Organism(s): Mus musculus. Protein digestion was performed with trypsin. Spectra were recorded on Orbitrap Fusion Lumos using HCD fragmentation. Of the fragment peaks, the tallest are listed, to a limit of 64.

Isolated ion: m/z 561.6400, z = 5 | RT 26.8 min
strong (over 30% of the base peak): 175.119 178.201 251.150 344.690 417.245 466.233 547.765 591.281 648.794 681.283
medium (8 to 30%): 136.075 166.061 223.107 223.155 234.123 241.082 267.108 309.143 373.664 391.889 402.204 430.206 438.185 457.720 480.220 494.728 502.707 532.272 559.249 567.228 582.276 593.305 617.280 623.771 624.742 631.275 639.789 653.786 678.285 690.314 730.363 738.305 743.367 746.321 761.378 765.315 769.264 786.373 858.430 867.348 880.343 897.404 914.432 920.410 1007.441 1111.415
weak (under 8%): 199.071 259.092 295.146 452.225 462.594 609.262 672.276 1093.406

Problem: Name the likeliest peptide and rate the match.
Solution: IHENVHEEEEDM(ox)DSYQDRDLER
Match probability: 99%

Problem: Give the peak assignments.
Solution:
136.075,imm. Y
175.119,y1
223.155,a2
241.082,int(EE-H2O)
251.150,b2
259.092,int(EE)
267.108,int(HE)
344.690,y5++
402.204,y6++
417.245,y3
430.206,b7++
457.720,y7-NH3++
466.233,y7++
480.220,int(HENV)
494.728,b8++
532.272,y4
547.765,y8++
559.249,b9++
582.276,y9-H2O++
591.281,y9++
593.305,b5
623.771,b10++
639.789,y10-H2O++
648.794,y10++
672.276,b11-H2O++
681.283,b11++
730.363,b6
786.373,y6-NH3
914.432,y7-NH3

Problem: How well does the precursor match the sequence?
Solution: Against the calculated m/z of 561.6398, the error is +0.3 ppm.

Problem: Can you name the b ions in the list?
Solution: b2, b5, b6, b7, b8, b9, b10 and b11.

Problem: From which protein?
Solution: Kinesin family member 13B (Kif13b, A0A286YCV9), residues 1069 to 1090.